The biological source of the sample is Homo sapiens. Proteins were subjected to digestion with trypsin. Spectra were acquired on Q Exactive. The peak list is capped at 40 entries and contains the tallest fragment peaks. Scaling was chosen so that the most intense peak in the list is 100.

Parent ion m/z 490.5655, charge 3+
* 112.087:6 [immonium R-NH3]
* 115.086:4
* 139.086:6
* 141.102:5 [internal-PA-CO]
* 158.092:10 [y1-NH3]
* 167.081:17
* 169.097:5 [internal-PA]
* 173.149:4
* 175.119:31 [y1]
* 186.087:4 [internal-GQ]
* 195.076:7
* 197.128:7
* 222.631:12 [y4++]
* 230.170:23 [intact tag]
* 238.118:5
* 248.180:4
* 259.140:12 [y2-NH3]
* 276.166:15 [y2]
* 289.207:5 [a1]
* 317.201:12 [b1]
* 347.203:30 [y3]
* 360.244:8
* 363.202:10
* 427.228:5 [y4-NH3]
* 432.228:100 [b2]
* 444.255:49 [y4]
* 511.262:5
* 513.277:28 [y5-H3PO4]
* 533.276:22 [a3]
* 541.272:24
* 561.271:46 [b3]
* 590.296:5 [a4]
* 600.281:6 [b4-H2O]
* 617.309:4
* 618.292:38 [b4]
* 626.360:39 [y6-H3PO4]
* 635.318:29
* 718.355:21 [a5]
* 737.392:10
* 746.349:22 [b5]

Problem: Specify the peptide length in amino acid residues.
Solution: Peptide length = 11 residues.

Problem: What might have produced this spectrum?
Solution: [+229.1629]-SDEGQLS[+79.9663]PATR
How sure: 99%

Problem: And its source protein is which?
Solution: Plectin (PLEC, Q15149), residues 714 to 724.

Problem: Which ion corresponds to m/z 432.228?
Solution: m/z 432.228 is due to b2, that is, the first 2 residues (SD), charge 1+.

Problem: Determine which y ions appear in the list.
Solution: y1, y2, y3 and y4.

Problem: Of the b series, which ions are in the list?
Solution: b1, b2, b3, b4 and b5.